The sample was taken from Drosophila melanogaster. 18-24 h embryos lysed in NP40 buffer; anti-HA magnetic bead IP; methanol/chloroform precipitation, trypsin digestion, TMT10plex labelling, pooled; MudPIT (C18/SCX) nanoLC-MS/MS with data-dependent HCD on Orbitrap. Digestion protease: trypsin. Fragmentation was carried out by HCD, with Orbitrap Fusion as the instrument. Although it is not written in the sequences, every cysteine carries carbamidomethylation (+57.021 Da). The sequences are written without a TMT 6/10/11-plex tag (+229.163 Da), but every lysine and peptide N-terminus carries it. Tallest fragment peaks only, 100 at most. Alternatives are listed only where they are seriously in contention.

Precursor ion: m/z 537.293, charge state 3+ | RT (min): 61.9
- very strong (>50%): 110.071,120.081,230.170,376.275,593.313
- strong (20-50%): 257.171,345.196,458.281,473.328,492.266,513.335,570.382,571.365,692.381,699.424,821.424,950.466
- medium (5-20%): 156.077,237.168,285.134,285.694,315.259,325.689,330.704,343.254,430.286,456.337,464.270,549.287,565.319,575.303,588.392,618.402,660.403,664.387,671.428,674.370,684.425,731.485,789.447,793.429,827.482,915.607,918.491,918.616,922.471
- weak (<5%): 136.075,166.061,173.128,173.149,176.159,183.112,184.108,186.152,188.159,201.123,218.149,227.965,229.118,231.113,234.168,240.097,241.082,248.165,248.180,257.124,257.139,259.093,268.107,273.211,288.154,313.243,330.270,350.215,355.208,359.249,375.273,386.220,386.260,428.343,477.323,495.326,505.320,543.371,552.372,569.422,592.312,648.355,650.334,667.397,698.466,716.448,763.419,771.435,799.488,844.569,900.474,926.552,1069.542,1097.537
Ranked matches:
1. DFTVEEFHK (prob. 99%)
Mods: only the fixed ones; Elemental formula: C69[13C]8H114N14[15N]2O21; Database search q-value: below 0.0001; Source protein: Tiggrin (Tig, Q9VMD9)
Peak assignments:
y1 376.275
immonium H 110.071
b3 593.313
intact tag 230.170
immonium F 120.081
y2^2 257.171
b5 821.424
y2 513.335
b4 692.381
b1 345.196
b6 950.466
b2 492.266
b3-H2O 575.303
y3 660.403
a4 664.387
a3 565.319
a5 793.429
a6 922.471
a2 464.270
b4-H2O 674.370
FH internal 285.134
y5 918.491
y3^2 330.704
y4 789.447
b7 1097.537
VE internal 229.118
EE internal 259.093
FH-CO internal 257.139
EE-H2O internal 241.082
y2-H2O 495.326
TV-H2O internal 183.112
a7 1069.542
y4-H2O^2 386.220
y5-H2O 900.474
y1-NH3 359.249
TV-CO internal 173.128
TV internal 201.123
y4-H2O 771.435